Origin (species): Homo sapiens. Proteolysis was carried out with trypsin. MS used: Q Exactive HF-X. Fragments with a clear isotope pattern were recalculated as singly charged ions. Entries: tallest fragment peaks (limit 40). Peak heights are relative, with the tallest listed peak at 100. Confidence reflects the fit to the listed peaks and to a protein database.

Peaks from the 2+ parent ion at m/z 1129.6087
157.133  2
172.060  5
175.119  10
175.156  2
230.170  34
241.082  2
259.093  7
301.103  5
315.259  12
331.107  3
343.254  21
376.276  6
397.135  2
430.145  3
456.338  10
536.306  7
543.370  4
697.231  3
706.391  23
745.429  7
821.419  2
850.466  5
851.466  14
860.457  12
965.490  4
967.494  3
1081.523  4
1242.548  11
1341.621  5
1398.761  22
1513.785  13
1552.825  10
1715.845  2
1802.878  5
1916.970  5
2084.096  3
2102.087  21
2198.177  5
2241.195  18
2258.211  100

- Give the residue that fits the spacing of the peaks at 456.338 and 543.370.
  Observed difference: 87.032. Matching residue: serine (S). Residue mass: 87.032.

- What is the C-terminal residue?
  Arginine (R)

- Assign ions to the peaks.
  2258.211 → precursor
230.170 → cleaved tag
706.391 → y6
1398.761 → y10
343.254 → b1
1513.785 → y11
315.259 → a1
860.457 → b6
456.338 → b2
175.119 → y1
1552.825 → b10
745.429 → b5
1802.878 → y14
543.370 → b3
2084.096 → b15
1715.845 → y13
821.419 → y7

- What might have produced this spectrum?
  [TMT6plex]-ILSSDDYGK[TMT6plex]DLTSVMR (prob. 99%)

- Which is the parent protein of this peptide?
  Spectrin beta chain, non-erythrocytic 1 (SPTBN1, Q01082), residues 660 to 675.

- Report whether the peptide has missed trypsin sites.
  No cut occurred after K9, so the count is 1.